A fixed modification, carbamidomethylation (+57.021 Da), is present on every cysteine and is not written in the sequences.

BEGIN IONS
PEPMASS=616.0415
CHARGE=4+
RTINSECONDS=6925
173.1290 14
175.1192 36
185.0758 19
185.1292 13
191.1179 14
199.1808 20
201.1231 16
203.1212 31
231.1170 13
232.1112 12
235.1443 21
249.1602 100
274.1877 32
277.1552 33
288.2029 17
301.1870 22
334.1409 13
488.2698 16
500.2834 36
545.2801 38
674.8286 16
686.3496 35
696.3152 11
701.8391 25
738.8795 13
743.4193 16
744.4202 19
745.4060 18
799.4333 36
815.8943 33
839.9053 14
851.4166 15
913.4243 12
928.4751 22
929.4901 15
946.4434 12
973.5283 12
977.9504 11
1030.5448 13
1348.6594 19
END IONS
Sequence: LYVMEM[+15.9949]SDKPGEHELGEPEVR
Assignment confidence: 0.98
Calculated mass: 2460.1301 Da
Error: +2.8 ppm
Explained intensity: 52%
Bond coverage: 12 of 20
Organism: Homo sapiens
Observed mass: 2460.137 Da
Stretches of unproven order: L1-Y2, V3-M4, S7-D8, P10-H13, G16-E17, P18-E19
Annotated peaks: y1 (175.1192), y2 (274.1877), y4 (500.2834), y6 (686.3496), y7 (799.4333), y8 (928.4751), y12 (1348.6594), y12++ (674.8286), y13++ (738.8795), y15++ (839.9053), y16++ (913.4243), y17++ (977.9504), b2 (277.1552), a2 (249.1602), internal VM-CO (203.1212), internal VM (231.1170)

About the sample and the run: Species of origin: Homo sapiens. Experimental condition: material: high-grade serous ovarian tumour tissue; clinical group: high-grade serous ovarian cancer. Proteins were proteolysed with trypsin. Ions fragmented via HCD.